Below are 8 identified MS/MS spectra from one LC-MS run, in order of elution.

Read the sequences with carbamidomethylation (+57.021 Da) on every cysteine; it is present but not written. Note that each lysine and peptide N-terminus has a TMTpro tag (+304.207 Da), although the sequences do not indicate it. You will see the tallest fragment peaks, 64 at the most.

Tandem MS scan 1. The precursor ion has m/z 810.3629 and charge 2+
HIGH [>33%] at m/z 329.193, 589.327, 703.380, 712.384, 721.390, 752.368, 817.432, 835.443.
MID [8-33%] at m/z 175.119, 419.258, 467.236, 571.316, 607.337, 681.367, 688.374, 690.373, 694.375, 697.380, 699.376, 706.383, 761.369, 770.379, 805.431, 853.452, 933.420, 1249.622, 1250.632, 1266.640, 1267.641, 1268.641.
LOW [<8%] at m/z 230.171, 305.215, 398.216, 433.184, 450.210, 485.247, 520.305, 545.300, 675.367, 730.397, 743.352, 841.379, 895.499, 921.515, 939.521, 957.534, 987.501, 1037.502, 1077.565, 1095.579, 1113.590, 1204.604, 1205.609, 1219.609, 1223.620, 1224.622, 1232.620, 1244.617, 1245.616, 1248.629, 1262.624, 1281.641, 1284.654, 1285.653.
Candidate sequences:
  NTS(+79.97)PGPVSS(+79.97)PGR (high)
Labelled peaks:
- y1, 175.119
- y3, 329.193
- y9, 933.420
- b1, 419.258
- b2, 520.305
- b5, 841.379
- b7, 1037.502
- y4-98, 398.216
- y5-98, 485.247
- y7-98, 681.367
- y9-98, 835.443
- b3-98, 589.327
- b7-98, 939.521
- prec-98(2+), 761.369
- tag ion, 305.215

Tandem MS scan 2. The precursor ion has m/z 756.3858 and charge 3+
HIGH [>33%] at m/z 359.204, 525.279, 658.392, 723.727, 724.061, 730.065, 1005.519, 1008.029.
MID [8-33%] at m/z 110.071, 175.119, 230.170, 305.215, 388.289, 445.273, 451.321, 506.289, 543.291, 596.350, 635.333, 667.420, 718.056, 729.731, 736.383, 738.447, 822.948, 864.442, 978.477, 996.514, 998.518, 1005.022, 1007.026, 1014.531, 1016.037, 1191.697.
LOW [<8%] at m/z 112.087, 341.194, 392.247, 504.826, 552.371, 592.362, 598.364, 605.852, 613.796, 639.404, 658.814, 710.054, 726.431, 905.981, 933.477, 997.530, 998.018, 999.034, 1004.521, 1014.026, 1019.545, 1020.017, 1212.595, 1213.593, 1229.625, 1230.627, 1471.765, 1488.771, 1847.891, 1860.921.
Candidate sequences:
  SNETQNPHKPS(+79.97)PSR (high)
Labelled peaks:
- y1, 175.119
- y3, 359.204
- b1, 392.247
- b2, 506.289
- b3, 635.333
- b4, 736.383
- b5, 864.442
- b6, 978.477
- b8, 1212.595
- b9(2+), 822.948
- y3-18, 341.194
- y5-98, 525.279
- y8-98, 1191.697
- y8-98(2+), 596.350
- b11-98(2+), 905.981
- prec-98(3+), 723.727
- internal-PHK, 667.420
- H immonium, 110.071
- R-17 immonium, 112.087
- tag ion, 305.215
- prec-98(3+) 13C, 724.061
- b8 13C, 1213.593

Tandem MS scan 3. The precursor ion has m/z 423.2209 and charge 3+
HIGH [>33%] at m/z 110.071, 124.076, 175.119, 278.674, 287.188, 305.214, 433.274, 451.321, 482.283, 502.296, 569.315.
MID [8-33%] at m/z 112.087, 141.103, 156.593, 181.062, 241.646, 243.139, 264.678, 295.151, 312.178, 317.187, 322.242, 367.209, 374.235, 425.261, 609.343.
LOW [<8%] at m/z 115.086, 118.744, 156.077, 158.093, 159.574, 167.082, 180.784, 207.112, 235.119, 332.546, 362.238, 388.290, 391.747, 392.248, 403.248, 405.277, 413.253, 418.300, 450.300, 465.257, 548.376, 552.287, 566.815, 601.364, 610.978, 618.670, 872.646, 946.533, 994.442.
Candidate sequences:
  QS(+79.97)VSGLHR (high)
Labelled peaks:
- y1, 175.119
- y2, 312.178
- y2(2+), 156.593
- y3, 425.261
- y4, 482.283
- y4(2+), 241.646
- y5, 569.315
- b1, 433.274
- y1-17, 158.093
- y2-17, 295.151
- y4-17, 465.257
- y5-17, 552.287
- b2-98, 502.296
- b3-98, 601.364
- a1, 405.277
- H immonium, 110.071
- R-17 immonium, 112.087
- tag ion, 305.214

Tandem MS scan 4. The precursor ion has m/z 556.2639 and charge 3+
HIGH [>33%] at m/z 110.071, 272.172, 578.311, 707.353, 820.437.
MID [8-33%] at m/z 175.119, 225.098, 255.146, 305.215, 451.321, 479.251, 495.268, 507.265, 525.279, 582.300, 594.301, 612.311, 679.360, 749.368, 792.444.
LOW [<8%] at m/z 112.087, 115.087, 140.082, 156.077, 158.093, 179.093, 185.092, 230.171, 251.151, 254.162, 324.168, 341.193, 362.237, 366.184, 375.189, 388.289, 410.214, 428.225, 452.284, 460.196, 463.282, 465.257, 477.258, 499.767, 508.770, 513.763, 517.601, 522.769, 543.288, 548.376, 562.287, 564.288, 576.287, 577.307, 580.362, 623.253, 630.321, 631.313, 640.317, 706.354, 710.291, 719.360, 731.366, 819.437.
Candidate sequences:
  GTDELHSPSS(+79.97)PR (fairly high)
Labelled peaks:
- y1, 175.119
- y2, 272.172
- y5, 623.253
- y6, 710.291
- b1, 362.237
- b2, 463.282
- b3, 578.311
- b4, 707.353
- b5, 820.437
- b6(2+), 479.251
- b7(2+), 522.769
- y1-17, 158.093
- y2-18, 254.162
- y2-17, 255.146
- y3-98, 341.193
- y4-98, 428.225
- y5-98, 525.279
- y6-98, 612.311
- y7-98, 749.368
- y7-98(2+), 375.189
- b7-18(2+), 513.763
- b8-18(2+), 562.287
- a4, 679.360
- a5, 792.444
- internal-SP, 185.092
- internal-HS, 225.098
- internal-LH, 251.151
- H immonium, 110.071
- R-17 immonium, 112.087
- tag ion, 305.215

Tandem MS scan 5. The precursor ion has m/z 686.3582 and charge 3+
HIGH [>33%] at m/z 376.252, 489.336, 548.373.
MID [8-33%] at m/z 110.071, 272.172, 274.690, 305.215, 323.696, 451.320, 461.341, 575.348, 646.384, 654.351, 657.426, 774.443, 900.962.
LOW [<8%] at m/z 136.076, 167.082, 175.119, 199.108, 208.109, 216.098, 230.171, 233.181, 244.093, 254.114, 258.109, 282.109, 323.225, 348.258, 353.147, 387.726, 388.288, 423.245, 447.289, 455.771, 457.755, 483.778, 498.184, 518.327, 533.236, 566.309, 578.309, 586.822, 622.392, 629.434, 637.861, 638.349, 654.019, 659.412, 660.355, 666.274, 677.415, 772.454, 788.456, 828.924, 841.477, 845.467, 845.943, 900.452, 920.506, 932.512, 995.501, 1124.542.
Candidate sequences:
  AIPADS(+79.97)PTDQEPK (fairly high)
Labelled peaks:
- y1, 451.320
- y2, 548.373
- y2(2+), 274.690
- y3, 677.415
- y5, 920.506
- b1, 376.252
- b2, 489.336
- b4, 657.426
- b5, 772.454
- y3-18, 659.412
- y4-17, 788.456
- b6-98, 841.477
- a1, 348.258
- a2, 461.341
- a4, 629.434
- internal-PT, 199.108
- internal-DQ-28, 216.098
- internal-DQ, 244.093
- internal-QE, 258.109
- tag ion, 305.215

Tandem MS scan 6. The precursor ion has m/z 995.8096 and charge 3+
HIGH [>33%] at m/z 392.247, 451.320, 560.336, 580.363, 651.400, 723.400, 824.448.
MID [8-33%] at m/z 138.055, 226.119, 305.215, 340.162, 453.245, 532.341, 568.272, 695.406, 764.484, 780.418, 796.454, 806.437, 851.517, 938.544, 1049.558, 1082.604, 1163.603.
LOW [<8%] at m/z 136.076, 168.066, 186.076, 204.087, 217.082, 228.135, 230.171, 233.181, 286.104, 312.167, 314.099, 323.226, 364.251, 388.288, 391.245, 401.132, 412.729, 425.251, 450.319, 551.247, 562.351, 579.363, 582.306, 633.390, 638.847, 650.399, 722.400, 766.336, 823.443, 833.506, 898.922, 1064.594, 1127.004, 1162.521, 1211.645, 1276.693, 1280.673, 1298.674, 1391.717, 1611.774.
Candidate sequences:
  SPAYTPQNLDS(+79.97)ESESGSSIAEK (fairly high)
  SPAYTPQNLDSES(+79.97)ESGSSIAEK (very low)
Labelled peaks (best match):
- y1, 451.320
- y2, 580.363
- y3, 651.400
- y4, 764.484
- y5, 851.517
- y6, 938.544
- y8, 1082.604
- y9, 1211.645
- y10, 1298.674
- b1, 392.247
- b3, 560.336
- b4, 723.400
- b5, 824.448
- b7, 1049.558
- b8, 1163.603
- b9, 1276.693
- b10, 1391.717
- y2-18, 562.351
- y3-18, 633.390
- y5-18, 833.506
- y8-18, 1064.594
- y10-18, 1280.673
- y13-98, 1611.774
- b5-18, 806.437
- a1, 364.251
- a3, 532.341
- a4, 695.406
- a5, 796.454
- internal-ES, 217.082
- internal-PQ, 226.119
- internal-NL, 228.135
- internal-PQN, 340.162
- internal-PQNL, 453.245
- internal-PQNLD, 568.272
- Y immonium, 136.076
- tag ion, 305.215

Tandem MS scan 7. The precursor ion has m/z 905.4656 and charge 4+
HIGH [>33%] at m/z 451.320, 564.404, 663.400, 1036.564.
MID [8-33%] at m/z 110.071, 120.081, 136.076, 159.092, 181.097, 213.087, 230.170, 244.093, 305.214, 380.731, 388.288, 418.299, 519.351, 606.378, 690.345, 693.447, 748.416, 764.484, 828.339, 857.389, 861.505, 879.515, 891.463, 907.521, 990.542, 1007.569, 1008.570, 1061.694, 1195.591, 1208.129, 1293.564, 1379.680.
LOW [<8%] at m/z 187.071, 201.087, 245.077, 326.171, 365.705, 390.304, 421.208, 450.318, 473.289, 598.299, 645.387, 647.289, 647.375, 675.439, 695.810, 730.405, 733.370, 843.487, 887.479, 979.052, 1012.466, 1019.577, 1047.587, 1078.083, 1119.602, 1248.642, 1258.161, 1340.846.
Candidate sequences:
  ITSGPFEPDLYKS(+79.97)EMEVQDAELK (high)
Labelled peaks:
- y1, 451.320
- y2, 564.404
- y3, 693.447
- y4, 764.484
- y5, 879.515
- y6, 1007.569
- b1, 418.299
- b2, 519.351
- b3, 606.378
- b4, 663.400
- b6, 907.521
- b7, 1036.564
- b9, 1248.642
- b12(2+), 979.052
- y3-18, 675.439
- y5-18, 861.505
- y6-17, 990.542
- b4-18, 645.387
- b14-98(2+), 1078.083
- b16-98(2+), 1208.129
- a1, 390.304
- a7, 1008.570
- internal-DA, 187.071
- internal-AE, 201.087
- internal-PD, 213.087
- internal-QD, 244.093
- internal-PDL, 326.171
- F immonium, 120.081
- Y immonium, 136.076
- tag ion, 305.214

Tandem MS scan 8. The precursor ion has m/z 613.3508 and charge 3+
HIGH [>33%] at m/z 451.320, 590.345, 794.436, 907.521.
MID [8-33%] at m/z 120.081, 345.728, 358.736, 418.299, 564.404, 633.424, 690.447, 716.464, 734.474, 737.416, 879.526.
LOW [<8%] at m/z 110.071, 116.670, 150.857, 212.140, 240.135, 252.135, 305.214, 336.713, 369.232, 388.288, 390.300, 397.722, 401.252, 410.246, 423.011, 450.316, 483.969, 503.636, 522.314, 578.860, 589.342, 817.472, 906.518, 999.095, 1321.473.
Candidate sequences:
  IGDFGLVTS(+79.97)LK (fairly high)
  IGDFGLVT(+79.97)SLK (very low)
Labelled peaks (best match):
- y1, 451.320
- y2, 564.404
- b1, 418.299
- b3, 590.345
- b4, 737.416
- b5, 794.436
- b6, 907.521
- y3-98, 633.424
- y4-98, 734.474
- a1, 390.300
- a6, 879.526
- F immonium, 120.081
- tag ion, 305.214

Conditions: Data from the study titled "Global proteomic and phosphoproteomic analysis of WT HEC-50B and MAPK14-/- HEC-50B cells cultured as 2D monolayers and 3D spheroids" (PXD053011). Organism(s): Homo sapiens. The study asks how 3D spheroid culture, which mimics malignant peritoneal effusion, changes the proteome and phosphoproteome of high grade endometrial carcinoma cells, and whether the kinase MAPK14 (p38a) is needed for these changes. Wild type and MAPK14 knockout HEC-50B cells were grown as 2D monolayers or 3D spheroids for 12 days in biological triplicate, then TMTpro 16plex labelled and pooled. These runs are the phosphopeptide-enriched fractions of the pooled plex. Sample conditions: strain: HEC-50B; material: cells; time: 12 days culture; extract: phosphopeptides (Fe-NTA enrichment); mixed conditions: wild type and MAPK14 knockout, 2D monolayer and 3D spheroid; fraction: 3. Proteolysis: trypsin. Spectra were recorded on Orbitrap Exploris 480 using HCD fragmentation.